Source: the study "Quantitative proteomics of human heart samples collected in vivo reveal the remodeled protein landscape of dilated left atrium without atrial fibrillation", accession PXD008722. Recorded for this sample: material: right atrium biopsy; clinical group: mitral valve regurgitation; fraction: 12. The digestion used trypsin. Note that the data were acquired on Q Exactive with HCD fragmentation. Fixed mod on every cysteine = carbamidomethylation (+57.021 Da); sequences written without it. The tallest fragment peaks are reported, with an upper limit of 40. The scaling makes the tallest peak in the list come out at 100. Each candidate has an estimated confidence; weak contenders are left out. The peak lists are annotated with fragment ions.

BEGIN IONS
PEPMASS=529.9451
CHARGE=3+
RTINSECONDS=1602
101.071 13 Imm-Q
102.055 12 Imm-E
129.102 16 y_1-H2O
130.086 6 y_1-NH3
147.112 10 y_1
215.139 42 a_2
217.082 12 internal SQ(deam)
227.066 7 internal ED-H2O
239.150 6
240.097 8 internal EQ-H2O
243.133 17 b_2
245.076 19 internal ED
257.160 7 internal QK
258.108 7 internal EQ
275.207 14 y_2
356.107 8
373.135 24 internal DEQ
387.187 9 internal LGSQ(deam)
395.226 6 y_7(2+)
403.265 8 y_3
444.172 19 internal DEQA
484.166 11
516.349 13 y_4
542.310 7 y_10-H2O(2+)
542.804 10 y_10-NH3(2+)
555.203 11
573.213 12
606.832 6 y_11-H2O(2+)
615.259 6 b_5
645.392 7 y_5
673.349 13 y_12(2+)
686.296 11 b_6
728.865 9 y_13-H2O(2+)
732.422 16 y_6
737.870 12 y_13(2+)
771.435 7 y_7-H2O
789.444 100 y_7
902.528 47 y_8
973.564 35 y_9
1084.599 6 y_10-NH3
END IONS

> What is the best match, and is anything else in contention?
IEDEQALGSQ(deam)LQKK (0.99)

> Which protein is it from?
Myosin-7 (MYH7, P12883), residues 1094 to 1107.

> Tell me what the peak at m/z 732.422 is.
Peak m/z 732.422 -> y_6: the last 6 residues (SQLQKK), charge 1+.

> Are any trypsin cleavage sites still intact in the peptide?
1 left uncut: after K13.